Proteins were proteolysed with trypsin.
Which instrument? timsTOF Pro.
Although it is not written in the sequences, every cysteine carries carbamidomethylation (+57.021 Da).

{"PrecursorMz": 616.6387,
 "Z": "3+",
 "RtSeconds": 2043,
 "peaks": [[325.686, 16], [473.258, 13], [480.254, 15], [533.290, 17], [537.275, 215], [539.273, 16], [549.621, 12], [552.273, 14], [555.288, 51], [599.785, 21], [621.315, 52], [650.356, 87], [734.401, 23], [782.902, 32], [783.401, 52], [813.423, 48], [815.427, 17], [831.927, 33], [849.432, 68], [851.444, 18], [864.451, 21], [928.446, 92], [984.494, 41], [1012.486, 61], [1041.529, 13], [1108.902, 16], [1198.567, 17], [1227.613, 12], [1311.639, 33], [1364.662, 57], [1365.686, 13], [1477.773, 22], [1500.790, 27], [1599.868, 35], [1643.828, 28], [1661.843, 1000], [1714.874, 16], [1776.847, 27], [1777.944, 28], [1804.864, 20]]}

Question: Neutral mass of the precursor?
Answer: 1846.894 Da [(m/z − 1.00728) × 3].

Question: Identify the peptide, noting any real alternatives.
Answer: ADPSLHWIDYLGSM[+15.9949]VK
Estimated confidence: 99%

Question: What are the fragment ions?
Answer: 325.686 [y6²⁺], 480.254 [y4], 537.275 [y5], 599.785 [b10²⁺], 621.315 [b6], 650.356 [y6], 734.401 [int. PSLHWI], 782.902 [y13²⁺], 783.401 [y13²⁺ isotope], 813.423 [y7], 864.451 [y8-CH4SO], 928.446 [y8], 1041.529 [y9], 1198.567 [b10], 1227.613 [y10], 1311.639 [b11], 1364.662 [y11], 1477.773 [y12], 1500.790 [y13-CH4SO], 1643.828 [y14-H2O], 1661.843 [y14], 1776.847 [y15]